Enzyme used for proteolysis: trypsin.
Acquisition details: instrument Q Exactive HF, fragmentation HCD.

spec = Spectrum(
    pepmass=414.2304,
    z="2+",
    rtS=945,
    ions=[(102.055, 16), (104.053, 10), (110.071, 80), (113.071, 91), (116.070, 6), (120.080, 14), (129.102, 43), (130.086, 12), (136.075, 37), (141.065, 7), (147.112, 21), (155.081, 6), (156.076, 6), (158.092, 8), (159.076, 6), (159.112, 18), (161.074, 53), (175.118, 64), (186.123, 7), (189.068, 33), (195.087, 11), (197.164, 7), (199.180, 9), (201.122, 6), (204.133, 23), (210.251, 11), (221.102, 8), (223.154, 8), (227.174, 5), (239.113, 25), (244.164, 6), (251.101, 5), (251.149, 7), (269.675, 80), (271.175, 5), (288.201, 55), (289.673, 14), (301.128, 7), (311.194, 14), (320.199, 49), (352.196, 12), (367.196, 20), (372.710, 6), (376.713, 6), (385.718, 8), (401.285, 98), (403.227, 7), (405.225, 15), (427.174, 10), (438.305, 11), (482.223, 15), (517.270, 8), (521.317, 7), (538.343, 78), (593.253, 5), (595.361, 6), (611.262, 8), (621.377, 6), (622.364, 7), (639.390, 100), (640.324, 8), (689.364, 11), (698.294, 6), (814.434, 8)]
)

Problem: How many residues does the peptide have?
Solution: 7 residues long.

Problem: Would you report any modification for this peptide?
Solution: The answer is no.

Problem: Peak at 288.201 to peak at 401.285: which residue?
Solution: That is a gap of 113.084, so it matches leucine or isoleucine (L/I) (residue mass 113.084).

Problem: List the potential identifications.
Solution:
  GMTHILR - 99%

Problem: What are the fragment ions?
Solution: y1 = 175.118, y2 = 288.201, y3 = 401.285, y4 = 538.343, y4++ = 269.675, y5 = 639.390, y5++ = 320.199, y6++ = 385.718, b2 = 189.068, b4 = 427.174, y1-NH3 = 158.092, y2-NH3 = 271.175, y4-NH3 = 521.317, y5-H2O = 621.377, y5-NH3 = 622.364, y5-H2O++ = 311.194, y6-H2O++ = 376.713, a2 = 161.074, precursor-H2O++ = 405.225, IL-CO internal = 199.180, TH-H2O internal = 221.102, HI-CO internal = 223.154, IL internal = 227.174, TH internal = 239.113, HI internal = 251.149, THI internal = 352.196, imm M = 104.053, imm H = 110.071

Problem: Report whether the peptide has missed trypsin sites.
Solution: No missed cleavages.